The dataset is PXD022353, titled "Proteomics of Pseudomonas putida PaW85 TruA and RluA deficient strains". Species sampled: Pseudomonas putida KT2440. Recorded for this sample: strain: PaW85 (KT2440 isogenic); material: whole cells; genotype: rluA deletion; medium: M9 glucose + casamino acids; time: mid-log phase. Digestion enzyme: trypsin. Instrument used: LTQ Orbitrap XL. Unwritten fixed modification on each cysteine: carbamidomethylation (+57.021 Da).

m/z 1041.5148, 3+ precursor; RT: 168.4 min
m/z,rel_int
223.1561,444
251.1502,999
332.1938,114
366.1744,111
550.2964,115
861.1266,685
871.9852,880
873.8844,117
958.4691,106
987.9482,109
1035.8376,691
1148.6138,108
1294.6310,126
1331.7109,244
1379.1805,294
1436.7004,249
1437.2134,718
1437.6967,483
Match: HLDGICHIYVSQHADLDKAWNVAFNAK [60%]
Precursor neutral mass: 3121.523 Da
Peak annotations: a2 (223.16), b2 (251.15), y3 (332.19), b3 (366.17), y5 (550.30), b17++ (987.95), prec-NH3+++ (1035.84), y10 (1148.61), y24++ (1379.18), y25++ (1436.70), y25++ iso1 (1437.21)